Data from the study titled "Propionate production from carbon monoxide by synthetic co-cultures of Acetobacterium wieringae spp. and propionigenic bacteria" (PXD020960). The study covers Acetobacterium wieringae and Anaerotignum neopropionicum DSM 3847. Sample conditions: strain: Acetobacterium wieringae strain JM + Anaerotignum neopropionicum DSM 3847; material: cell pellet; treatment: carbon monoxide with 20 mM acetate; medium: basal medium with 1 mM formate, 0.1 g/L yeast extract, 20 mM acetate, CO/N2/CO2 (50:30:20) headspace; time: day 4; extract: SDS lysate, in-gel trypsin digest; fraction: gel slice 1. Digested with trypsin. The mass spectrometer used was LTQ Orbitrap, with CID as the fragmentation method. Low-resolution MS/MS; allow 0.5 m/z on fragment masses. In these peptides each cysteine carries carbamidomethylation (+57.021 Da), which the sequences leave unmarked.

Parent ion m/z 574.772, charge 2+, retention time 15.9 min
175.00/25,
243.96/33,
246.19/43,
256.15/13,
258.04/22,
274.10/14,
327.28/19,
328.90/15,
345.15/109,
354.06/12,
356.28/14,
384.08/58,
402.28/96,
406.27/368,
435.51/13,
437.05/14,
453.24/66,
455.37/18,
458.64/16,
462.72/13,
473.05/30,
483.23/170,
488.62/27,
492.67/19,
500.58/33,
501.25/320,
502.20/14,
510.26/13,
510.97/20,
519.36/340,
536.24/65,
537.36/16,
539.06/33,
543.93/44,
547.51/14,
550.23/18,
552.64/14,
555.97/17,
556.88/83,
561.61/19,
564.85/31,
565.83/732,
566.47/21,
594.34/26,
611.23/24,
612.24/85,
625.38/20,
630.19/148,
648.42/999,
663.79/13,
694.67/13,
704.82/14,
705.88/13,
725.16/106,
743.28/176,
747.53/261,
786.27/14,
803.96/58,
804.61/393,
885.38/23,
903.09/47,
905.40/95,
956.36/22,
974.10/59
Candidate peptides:
  AGDTGVEICAR (99%)
Elemental formula: C45H77N15O18S; Share of listed intensity explained: 80%; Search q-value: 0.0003; From protein: Methylenetetrahydrofolate reductase (yitJ, A0A1F2PCV5); Residues: 251-261; Stretches of unproven order: A1-D3
Fragment assignments:
175.00/25 "y1",
243.96/33 "b3",
246.19/43 "y2",
256.15/13 "unassigned",
258.04/22 "unassigned",
274.10/14 "unassigned",
327.28/19 "unassigned",
328.90/15 "unassigned",
345.15/109 "b4",
354.06/12 "unassigned",
356.28/14 "unassigned",
384.08/58 "b5-18",
402.28/96 "b5",
406.27/368 "y3",
435.51/13 "unassigned",
437.05/14 "unassigned",
453.24/66 "y8^2+",
455.37/18 "unassigned",
458.64/16 "unassigned",
462.72/13 "unassigned",
473.05/30 "unassigned",
483.23/170 "b6-18",
488.62/27 "unassigned",
492.67/19 "unassigned",
500.58/33 "unassigned",
501.25/320 "b6",
502.20/14 "unassigned",
510.26/13 "unassigned",
510.97/20 "unassigned",
519.36/340 "y4",
536.24/65 "unassigned",
537.36/16 "unassigned",
539.06/33 "unassigned",
543.93/44 "unassigned",
547.51/14 "unassigned",
550.23/18 "unassigned",
552.64/14 "unassigned",
555.97/17 "unassigned",
556.88/83 "unassigned",
561.61/19 "unassigned",
564.85/31 "unassigned",
565.83/732 "prec-18^2+",
566.47/21 "unassigned",
594.34/26 "unassigned",
611.23/24 "unassigned",
612.24/85 "b7-18",
625.38/20 "unassigned",
630.19/148 "b7",
648.42/999 "y5",
663.79/13 "unassigned",
694.67/13 "unassigned",
704.82/14 "unassigned",
705.88/13 "unassigned",
725.16/106 "unassigned",
743.28/176 "b8",
747.53/261 "y6",
786.27/14 "unassigned",
803.96/58 "unassigned",
804.61/393 "y7",
885.38/23 "b9-18",
903.09/47 "unassigned",
905.40/95 "y8",
956.36/22 "b10-18",
974.10/59 "unassigned"